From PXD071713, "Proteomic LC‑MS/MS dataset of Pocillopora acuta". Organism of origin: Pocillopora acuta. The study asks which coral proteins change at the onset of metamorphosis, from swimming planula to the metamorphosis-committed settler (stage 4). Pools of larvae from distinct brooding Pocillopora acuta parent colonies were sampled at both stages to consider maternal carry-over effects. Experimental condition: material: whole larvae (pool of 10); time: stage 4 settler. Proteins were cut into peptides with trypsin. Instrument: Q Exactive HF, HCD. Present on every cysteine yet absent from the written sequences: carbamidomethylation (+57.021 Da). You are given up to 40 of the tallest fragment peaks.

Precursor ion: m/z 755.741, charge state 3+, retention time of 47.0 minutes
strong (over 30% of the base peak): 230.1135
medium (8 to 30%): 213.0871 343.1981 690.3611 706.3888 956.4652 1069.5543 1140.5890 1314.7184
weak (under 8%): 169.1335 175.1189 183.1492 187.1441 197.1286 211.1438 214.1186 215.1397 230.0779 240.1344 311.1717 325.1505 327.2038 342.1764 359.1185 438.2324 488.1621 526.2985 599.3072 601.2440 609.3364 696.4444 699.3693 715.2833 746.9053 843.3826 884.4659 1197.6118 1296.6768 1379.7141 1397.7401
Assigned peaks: 230.1135 = y2 +PN, 343.1981 = y3 +L, 230.0779 = b2 +ND, 359.1185 = b3 +E, 488.1621 = b4 +E, 601.2440 = b5 +L, 715.2833 = b6 +N, 843.3826 = b7 +K, 956.4652 = b8 +L, 1069.5543 = b9 +L, 1140.5890 = b10 +A, 1197.6118 = b11 +G, 599.3072 = b11++, 1296.6768 = b12 +V, 1397.7401 = b13 +T, 699.3693 = b13++, 213.0871 = y2-NH3, 1379.7141 = b13-H2O, 690.3611 = b13-H2O++, 746.9053 = b14-H2O++, 183.1492 = LP-CO internal, 187.1441 = TI-CO internal, 197.1286 = TI-H2O internal, 211.1438 = LP internal, 214.1186 = GGV internal, 215.1397 = TI internal, 327.2038 = GGVL internal, 342.1764 = QGGV internal
Sequences that fit:
1) NDEELNKLLAGVTIAQGGVLPN (firm)
Mods: none
Molecular formula: C98H165N27O34
Share of listed intensity explained: 79%
Bond coverage: 14 of 21
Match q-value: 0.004
Neutral mass: 2264.201 Da
Specificity: one end was not made by the enzyme
Residues the ladder does not order: N1-D2, I14-V19, P21-N22